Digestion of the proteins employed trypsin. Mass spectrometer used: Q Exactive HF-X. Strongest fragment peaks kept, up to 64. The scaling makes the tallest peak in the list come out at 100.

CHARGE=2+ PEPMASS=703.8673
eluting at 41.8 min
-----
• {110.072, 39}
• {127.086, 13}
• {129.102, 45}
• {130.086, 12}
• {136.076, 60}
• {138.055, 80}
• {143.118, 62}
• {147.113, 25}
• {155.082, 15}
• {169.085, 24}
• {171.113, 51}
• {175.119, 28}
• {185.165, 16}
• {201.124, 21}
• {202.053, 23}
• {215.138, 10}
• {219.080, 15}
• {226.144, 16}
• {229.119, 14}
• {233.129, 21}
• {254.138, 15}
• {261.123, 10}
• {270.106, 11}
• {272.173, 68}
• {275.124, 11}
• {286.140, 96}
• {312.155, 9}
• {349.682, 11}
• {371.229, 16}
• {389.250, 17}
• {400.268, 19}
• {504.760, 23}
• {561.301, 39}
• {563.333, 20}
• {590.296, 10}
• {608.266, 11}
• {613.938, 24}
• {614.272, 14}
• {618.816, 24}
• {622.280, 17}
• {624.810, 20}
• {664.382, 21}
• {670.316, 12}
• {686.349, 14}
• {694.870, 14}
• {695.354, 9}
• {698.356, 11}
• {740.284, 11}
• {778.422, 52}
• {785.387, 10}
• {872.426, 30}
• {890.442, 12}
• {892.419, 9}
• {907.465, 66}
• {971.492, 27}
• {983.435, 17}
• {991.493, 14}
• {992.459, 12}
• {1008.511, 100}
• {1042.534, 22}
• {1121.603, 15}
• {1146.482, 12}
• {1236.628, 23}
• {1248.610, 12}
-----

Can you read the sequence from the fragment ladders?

With a charge of 2+, the precursor at m/z 703.8673 amounts to 1405.720 Da as a neutral molecule.

y ladder, read from the C-terminal end, beginning with water plus a proton (19.018):
y1 175.119: +156.101 = R
y2 272.173: +97.054 = P
y3 400.268: +128.095 = K
y4 563.333: +163.065 = Y
y5 664.382: +101.049 = T
y6 778.422: +114.040 = N
y7 907.465: +129.043 = E
y8 1008.511: +101.046 = T
y9 1121.603: +113.092 = L/I
y10 1236.628: +115.025 = a gap consistent with D
From the end of the y ladder to the whole peptide (MH+): 170.10 = perhaps A + V, or G + L/I (order unknown)

b series read N-terminus first; origin at a proton (1.007):
b2 171.113: +170.106 = perhaps A + V, or G + L/I (order unknown)
b3 286.140: +115.027 = a gap consistent with D

So far the sequence reads [170.106 Da][115.027 Da]LTENTYKPR, with masses in place of the unread parts. I and L are not distinguished.

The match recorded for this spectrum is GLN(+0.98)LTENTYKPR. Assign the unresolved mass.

Gap 170.106 -> GL (170.106)
Gap 115.027 -> N(+0.98) (115.027)
Calculated mass 1405.720 Da; observed 1405.720 Da.

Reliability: 99%
Assigned peaks:
136.076: imm. Y
143.118: a2
171.113: b2
175.119: y1
201.124: int(LN(+0.98)-28)
215.138: int(LT)
229.119: int(LN(+0.98))
272.173: y2
286.140: b3
400.268: y3
504.760: y8(2+)
561.301: y9(2+)
563.333: y4
618.816: y10(2+)
664.382: y5
694.870: prec-18(2+)
695.354: prec-17(2+)
778.422: y6
890.442: y7-17
907.465: y7
991.493: y8-17
1008.511: y8
1121.603: y9
1236.628: y10